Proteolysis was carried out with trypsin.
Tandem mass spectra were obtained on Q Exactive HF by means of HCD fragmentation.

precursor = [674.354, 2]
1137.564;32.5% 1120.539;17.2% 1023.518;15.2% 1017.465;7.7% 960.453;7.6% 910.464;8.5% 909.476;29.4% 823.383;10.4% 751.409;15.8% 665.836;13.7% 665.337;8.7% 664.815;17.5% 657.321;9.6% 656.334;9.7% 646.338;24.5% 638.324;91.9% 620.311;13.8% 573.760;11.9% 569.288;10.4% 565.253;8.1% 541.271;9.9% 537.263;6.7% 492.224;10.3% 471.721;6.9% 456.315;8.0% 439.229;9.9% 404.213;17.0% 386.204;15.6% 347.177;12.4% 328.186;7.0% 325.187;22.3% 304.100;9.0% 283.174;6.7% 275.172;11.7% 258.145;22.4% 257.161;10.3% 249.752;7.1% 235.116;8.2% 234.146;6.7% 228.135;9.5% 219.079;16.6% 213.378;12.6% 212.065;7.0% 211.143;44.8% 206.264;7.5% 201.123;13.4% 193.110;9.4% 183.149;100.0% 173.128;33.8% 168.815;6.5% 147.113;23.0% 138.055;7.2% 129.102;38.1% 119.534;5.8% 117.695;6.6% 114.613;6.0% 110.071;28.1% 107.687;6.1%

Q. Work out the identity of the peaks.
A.
- y1, 147.113
- y2, 275.172
- y3, 404.213
- y4, 541.271
- y5, 638.324
- y6, 751.409
- y8, 909.476
- y9, 1023.518
- y10, 1137.564
- y10(2+), 569.288
- b2, 211.143
- b3, 325.187
- b4, 439.229
- y1-H2O, 129.102
- y2-H2O, 257.161
- y2-NH3, 258.145
- y3-H2O, 386.204
- y5-H2O, 620.311
- y10-NH3, 1120.539
- a2, 183.149
- parent-NH3(2+), 665.836
- int LN, 228.135
- int PH, 235.116
- immonium H, 110.071

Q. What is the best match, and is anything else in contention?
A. PLNNGTLPHEQK
Chance of being right: 99%

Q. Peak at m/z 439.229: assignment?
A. m/z 439.229 is due to b4, that is, the first 4 residues (PLNN), charge 1+.

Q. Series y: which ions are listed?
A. y1, y2, y3, y4, y5, y6, y8, y9 and y10.